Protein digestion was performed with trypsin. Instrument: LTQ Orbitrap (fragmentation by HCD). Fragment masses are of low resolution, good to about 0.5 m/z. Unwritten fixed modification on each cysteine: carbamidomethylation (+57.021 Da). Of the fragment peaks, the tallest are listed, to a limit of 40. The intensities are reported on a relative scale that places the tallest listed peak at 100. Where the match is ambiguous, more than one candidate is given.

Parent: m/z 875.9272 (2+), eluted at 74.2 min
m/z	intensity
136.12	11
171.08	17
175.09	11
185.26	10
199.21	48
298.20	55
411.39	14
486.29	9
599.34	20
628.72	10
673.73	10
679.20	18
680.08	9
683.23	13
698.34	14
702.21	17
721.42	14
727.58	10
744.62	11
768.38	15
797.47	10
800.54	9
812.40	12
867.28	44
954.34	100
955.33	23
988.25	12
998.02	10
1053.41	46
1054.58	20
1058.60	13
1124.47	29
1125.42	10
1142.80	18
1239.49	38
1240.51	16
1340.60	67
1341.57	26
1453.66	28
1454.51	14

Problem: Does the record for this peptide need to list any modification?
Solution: The answer is no.

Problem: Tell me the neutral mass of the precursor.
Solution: A neutral mass of 1749.840 Da follows from (m/z − 1.00728) × 2.

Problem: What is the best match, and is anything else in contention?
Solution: VVVITDAVSGMGSECAR - secure, 99%

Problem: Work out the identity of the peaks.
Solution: y1 (175.09), y6 (679.20), y8 (867.28), y9 (954.34), y10 (1053.41), y11 (1124.47), y12 (1239.49), y13 (1340.60), y14 (1453.66), y14^2+ (727.58), b2 (199.21), b3 (298.20), b4 (411.39), b7 (698.34), b8 (797.47), a2 (171.08), a6 (599.34), y6 M+1 (680.08), y9 M+1 (955.33), y11 M+1 (1125.42), y12 M+1 (1240.51), y13 M+1 (1341.57), y14 M+1 (1454.51)

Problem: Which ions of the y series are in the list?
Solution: y1, y6, y8, y9, y10, y11, y12, y13 and y14.

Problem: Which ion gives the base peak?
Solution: The signal at m/z 954.34 is annotated y9: the last 9 residues (SGMGSECAR), charge 1+.

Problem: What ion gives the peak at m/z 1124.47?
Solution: Identity of m/z 1124.47: y11 - the last 11 residues (AVSGMGSECAR), charge 1+.

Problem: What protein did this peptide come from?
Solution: Dehydrogenase/reductase SDR family member 7C-A (dhrs7ca, A8E5C5), residues 39 to 55.